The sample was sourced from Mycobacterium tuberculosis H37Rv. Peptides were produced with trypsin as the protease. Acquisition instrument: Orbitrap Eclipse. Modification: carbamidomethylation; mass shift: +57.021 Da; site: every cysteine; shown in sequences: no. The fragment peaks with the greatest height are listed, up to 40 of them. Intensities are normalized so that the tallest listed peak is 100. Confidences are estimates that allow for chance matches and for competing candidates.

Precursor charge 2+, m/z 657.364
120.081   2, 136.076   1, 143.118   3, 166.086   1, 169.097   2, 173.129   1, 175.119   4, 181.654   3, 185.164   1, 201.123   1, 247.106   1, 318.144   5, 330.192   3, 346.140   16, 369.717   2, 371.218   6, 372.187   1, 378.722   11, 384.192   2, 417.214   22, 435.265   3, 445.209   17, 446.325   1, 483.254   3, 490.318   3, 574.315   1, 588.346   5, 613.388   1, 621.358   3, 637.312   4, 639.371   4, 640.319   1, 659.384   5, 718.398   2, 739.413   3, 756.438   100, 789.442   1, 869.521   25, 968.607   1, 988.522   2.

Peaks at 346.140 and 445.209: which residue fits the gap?
The interval measures 99.069 and matches valine (V), residue mass 99.068.

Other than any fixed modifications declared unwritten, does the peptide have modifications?
Yes. On the peptide: cyclisation to pyroglutamate on the N-terminus.

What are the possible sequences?
(-17.03)-QYAVLPASQVVR (99%)

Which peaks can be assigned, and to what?
756.44 (y7); 869.52 (y8); 417.21 (a4); 445.21 (b4); 346.14 (b3); 378.72 (y7^2); 318.14 (a3); 588.35 (y5); 659.38 (y6); 175.12 (y1); 330.19 (y6^2); 739.41 (y7-NH3); 483.25 (int PASQV); 435.27 (y8^2); 169.10 (int PA); 369.72 (y7-H2O^2); 136.08 (Imm-Y); 247.11 (a2)